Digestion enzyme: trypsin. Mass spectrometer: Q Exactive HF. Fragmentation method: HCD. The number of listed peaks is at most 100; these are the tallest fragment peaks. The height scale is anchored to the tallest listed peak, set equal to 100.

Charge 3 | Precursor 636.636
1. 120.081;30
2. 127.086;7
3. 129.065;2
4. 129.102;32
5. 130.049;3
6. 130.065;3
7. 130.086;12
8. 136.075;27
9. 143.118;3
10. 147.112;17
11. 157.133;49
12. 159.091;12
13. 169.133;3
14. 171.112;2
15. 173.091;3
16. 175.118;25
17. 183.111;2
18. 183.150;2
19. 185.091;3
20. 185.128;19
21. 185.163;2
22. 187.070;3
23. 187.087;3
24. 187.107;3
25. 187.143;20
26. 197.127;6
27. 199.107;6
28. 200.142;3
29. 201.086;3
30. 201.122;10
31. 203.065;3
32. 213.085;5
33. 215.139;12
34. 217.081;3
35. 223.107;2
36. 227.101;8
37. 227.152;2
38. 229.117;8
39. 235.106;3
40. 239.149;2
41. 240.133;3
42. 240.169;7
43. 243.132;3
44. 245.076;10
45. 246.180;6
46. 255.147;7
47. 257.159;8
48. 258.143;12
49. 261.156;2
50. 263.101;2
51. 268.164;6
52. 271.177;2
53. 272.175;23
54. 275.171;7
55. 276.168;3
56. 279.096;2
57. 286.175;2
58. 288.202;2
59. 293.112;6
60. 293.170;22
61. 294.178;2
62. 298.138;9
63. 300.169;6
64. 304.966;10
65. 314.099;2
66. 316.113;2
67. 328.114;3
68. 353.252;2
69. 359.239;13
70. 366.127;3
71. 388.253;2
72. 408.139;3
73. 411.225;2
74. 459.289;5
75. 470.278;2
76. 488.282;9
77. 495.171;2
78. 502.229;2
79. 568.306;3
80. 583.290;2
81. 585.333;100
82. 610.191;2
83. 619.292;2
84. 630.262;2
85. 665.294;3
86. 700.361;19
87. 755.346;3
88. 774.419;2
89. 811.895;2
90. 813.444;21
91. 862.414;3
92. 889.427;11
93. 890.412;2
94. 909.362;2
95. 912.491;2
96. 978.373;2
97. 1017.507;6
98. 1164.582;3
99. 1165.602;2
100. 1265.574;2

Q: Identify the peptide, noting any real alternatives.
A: WISDYEDSVLDPEALR
ID confidence: 99%

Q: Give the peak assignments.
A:
- y1, 175.118
- y2, 288.202
- y3, 359.239
- y4, 488.282
- y5, 585.333
- y5^2, 293.170
- y6, 700.361
- y7, 813.444
- b2, 300.169
- b4, 502.229
- b5, 665.294
- b7, 909.362
- y2-17, 271.177
- y5-17, 568.306
- b8-18, 978.373
- a2, 272.175
- internal PEA, 298.138
- internal SDY, 366.127
- internal DYE, 408.139
- internal PEAL, 411.225
- internal SDYE, 495.171
- imm Y, 136.075
- imm W, 159.091

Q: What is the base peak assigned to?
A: Ion y5 is the peak at m/z 585.333: the last 5 residues (PEALR), charge 1+.

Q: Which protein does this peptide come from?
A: Ribosomal RNA-processing protein 7 homolog A (Rrp7a, Q9D1C9), residues 155 to 170.